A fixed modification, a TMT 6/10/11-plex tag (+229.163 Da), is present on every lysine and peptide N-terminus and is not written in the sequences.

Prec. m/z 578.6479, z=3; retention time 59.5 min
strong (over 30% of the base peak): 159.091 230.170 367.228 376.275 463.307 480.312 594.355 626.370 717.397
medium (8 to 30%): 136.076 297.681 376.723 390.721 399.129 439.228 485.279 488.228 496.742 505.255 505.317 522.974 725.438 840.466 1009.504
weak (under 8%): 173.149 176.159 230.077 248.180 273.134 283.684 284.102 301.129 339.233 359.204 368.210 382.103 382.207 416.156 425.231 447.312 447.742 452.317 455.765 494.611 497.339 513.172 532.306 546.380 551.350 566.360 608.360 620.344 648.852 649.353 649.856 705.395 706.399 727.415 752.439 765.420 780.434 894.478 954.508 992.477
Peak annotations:
ion	m/z
imm. Y	136.076
imm. W	159.091
int ND	230.077
tag ion	230.170
int NW-CO	273.134
b3²⁺	297.681
int NW	301.129
a1	339.233
b1	367.228
y1	376.275
b4-NH3²⁺	382.207
b4²⁺	390.721
int WND	416.156
b5-NH3²⁺	439.228
b5²⁺	447.742
a2	452.317
y2	463.307
b2	480.312
b6-NH3²⁺	496.742
b6²⁺	505.255
a3	566.360
b3	594.355
y3-H2O	608.360
y3	626.370
y4	725.438
a4	752.439
b4	780.434
y5	840.466
b5	894.478
y6	954.508
b6-NH3	992.477
b6	1009.504
Putative peptide: HLNWNDVYSK 0.99
Elemental formula: C74[13C]8H122N18[15N]2O21; Calculated mass: 1732.9302 Da; Precursor error: -4.8 ppm; Bond coverage: 9 of 9; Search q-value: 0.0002; Source protein: cAMP-dependent protein kinase catalytic subunit 3 (Pka-C3, P16912); Residues: 530-539; Observed mass: 1732.922 Da

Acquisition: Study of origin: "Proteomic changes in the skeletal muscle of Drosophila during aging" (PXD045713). The origin of the sample is Drosophila melanogaster. The sample: run type: fraction series; strain: w1118; material: thorax (skeletal muscle), male; mixed conditions: age 1 week and 8 weeks; fraction: 1. Proteolysis: trypsin. Spectra were acquired by HCD fragmentation; the instrument was Orbitrap Fusion.